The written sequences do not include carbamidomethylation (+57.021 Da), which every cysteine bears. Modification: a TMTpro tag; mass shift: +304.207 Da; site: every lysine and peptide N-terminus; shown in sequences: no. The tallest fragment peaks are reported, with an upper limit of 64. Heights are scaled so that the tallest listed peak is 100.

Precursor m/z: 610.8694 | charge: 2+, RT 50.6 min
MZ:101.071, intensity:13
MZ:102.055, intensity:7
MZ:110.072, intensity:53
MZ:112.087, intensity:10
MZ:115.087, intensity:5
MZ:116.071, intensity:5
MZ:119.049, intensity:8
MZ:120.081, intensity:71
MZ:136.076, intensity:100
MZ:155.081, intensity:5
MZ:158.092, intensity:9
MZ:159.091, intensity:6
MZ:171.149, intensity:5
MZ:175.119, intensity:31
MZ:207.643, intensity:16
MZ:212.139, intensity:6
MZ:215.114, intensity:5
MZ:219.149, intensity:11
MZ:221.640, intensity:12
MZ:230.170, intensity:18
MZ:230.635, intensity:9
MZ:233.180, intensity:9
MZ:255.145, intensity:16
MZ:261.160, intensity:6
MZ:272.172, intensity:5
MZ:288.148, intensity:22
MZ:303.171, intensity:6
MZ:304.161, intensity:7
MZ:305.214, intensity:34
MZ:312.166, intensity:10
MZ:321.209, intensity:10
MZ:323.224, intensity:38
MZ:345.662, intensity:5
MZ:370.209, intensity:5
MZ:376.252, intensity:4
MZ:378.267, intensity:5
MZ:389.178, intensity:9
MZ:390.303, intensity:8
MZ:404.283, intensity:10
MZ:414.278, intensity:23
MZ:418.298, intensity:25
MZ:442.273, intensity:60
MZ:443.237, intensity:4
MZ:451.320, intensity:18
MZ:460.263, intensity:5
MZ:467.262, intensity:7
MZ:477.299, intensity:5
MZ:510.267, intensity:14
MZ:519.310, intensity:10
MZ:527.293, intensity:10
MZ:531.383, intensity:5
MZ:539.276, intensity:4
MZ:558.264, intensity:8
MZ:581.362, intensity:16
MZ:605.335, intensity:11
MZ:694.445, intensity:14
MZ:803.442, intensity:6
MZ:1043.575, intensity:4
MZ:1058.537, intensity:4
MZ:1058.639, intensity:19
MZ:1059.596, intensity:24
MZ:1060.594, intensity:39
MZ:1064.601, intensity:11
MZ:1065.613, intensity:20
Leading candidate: LYLPTGPR
Estimated confidence: 0.95
Could also be: none
Chemical formula: C51[13C]7H94N12[15N]2O14 | Theoretical neutral mass: 1219.7249 Da | Precursor error: -0.6 ppm | Explained intensity: 31% | Cleavages seen: 5 of 7 | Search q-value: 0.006 | Protein match: Cyclin-dependent kinase inhibitor 1 (CDKN1A, P38936) | Species: Homo sapiens | Neutral mass: 1219.724 Da
What each peak is: 112.087 is imm(R-NH3) | 136.076 is imm(Y) | 158.092 is y1-NH3 | 175.119 is y1 | 255.145 is y2-NH3 | 272.172 is y2 | 305.214 is whole tag | 312.166 is y3-NH3 | 390.303 is a1 | 418.298 is b1 | 510.267 is y5-NH3 | 527.293 is y5 | 581.362 is b2 | 694.445 is b3 | 803.442 is y7

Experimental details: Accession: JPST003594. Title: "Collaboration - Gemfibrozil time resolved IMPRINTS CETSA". Sampled organism(s): Homo sapiens. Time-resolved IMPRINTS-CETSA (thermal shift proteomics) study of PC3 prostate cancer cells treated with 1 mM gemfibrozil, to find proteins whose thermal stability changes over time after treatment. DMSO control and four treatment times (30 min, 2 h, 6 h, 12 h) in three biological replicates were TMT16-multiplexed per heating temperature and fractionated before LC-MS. Conditions of this sample: strain: PC3; fraction: 18. Proteolysis was carried out with trypsin. Spectra were acquired by HCD fragmentation; the instrument was Q Exactive.